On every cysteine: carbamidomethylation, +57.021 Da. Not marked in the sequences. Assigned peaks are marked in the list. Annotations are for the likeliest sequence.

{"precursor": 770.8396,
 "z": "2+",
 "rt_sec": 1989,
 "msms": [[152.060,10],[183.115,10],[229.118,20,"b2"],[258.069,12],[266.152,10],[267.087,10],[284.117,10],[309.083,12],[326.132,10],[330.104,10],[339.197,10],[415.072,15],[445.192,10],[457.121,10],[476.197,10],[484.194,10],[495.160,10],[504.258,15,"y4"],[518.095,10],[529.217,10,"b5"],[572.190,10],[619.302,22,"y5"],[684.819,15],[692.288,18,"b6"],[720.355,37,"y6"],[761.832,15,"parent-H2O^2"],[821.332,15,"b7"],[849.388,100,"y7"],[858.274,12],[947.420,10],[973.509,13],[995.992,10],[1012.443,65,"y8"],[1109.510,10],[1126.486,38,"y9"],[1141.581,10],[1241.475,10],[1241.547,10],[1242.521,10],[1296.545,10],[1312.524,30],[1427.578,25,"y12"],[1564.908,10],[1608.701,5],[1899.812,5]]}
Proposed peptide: LDADNYETDEDLK
Estimated confidence: confident
Runners-up: none
Monoisotopic mass: 1539.6577 Da; Precursor error: +4.5 ppm; Bonds covered: 8 of 12; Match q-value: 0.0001

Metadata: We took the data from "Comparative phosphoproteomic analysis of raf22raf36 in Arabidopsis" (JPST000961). The material is from Arabidopsis thaliana. Digest: trypsin. The measurements were made on TripleTOF 5600.